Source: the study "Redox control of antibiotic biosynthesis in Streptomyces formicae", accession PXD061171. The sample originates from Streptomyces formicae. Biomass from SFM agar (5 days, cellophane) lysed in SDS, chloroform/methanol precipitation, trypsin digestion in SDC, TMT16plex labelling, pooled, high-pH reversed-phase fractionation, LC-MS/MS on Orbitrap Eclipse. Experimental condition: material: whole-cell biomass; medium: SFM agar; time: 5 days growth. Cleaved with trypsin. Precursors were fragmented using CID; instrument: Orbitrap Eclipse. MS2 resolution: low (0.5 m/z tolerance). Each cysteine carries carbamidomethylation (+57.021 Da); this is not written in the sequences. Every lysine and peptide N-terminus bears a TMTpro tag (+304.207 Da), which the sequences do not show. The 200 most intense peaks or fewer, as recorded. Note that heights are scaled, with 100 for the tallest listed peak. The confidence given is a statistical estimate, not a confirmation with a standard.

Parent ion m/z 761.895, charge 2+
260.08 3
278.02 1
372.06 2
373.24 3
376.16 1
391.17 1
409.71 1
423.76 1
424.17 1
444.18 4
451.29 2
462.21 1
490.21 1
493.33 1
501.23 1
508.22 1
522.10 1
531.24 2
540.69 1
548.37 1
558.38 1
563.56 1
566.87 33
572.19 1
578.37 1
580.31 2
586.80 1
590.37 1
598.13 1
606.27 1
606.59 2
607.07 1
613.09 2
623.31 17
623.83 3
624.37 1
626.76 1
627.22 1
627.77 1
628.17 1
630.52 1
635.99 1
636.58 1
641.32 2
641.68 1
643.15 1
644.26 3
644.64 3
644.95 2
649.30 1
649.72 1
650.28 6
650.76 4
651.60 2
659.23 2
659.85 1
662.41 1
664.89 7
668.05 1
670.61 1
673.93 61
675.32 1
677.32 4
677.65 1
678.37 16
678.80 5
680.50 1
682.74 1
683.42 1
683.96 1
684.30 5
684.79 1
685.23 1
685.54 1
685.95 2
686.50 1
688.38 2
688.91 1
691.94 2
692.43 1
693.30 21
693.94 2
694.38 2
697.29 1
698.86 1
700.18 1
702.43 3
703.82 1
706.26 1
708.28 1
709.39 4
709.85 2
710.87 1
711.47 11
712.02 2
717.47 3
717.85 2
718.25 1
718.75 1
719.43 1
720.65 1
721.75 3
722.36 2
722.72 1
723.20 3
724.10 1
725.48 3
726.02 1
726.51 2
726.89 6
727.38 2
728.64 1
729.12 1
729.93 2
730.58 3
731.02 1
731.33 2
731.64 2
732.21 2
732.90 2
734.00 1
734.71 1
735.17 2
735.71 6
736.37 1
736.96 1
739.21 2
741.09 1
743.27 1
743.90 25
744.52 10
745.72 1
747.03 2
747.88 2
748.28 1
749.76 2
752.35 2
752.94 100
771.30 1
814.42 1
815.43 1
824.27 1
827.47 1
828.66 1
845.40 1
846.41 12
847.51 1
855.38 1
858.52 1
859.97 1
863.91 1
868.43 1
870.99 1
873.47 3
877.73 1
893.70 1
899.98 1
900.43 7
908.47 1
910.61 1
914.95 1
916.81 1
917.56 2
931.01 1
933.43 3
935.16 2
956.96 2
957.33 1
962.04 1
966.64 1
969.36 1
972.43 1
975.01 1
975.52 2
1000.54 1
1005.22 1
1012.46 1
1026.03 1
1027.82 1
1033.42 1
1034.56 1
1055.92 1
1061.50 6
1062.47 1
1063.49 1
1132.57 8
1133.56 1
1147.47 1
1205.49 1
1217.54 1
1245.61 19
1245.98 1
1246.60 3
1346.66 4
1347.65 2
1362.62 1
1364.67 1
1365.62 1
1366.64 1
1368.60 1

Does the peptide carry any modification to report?
Negative.

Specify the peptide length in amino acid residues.
12 residues.

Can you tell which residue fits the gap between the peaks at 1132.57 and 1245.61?
The step is 113.04; leucine or isoleucine (L/I) has residue mass 113.08 and matches it.

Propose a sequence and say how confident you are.
ANCPVSQALTGT
Assignment confidence: high, 99%
Runners-up: n/a

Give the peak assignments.
677.32 y7 | 873.47 y9 | 650.28 b3 | 846.41 b5 | 933.43 b6 | 1061.50 b7 | 1132.57 b8 | 1245.61 b9 | 1346.66 b10 | 260.08 y3-H2O | 373.24 y4-H2O | 444.18 y5-H2O | 659.23 y7-H2O | 752.94 precursor-H2O²⁺ | 847.51 b5 isotope | 1062.47 b7 isotope | 1133.56 b8 isotope | 1347.65 b10 isotope

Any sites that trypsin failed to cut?
No missed cleavages.

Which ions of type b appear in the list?
b3, b5, b6, b7, b8, b9 and b10.

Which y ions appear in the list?
y7 and y9.